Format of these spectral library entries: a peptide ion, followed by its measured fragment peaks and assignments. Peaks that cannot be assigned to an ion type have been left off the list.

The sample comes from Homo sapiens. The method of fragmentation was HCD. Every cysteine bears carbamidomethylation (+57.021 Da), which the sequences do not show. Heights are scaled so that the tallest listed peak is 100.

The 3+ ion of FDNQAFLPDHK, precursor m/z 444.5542
mz:110.07 ab:14 <imm. H>
mz:120.08 ab:100 <imm. F>
mz:129.10 ab:8 <y1-H2O>
mz:235.11 ab:8 <a2>
mz:239.63 ab:7 <y4-H2O 2+>
mz:243.11 ab:14 <internal NQ>
mz:248.63 ab:10 <y4 2+>
mz:253.09 ab:6 <internal DH>
mz:263.10 ab:7 <b2>
mz:266.16 ab:20 <y2-H2O>
mz:284.17 ab:52 <y2>
mz:314.15 ab:8 <internal NQA>
mz:350.15 ab:21 <internal PDH>
mz:377.15 ab:7 <b3>
mz:399.20 ab:9 <y3>
mz:429.18 ab:9 <internal DNQA>
mz:478.25 ab:24 <y4-H2O>
mz:496.26 ab:84 <y4>
mz:505.21 ab:19 <b4>
mz:559.22 ab:14 <b5-NH3>
mz:576.25 ab:29 <b5>
mz:609.34 ab:18 <y5>
mz:706.29 ab:8 <b6-NH3>
mz:723.31 ab:8 <b6>
mz:756.41 ab:13 <y6>
mz:827.45 ab:10 <y7>
Certainty: 99%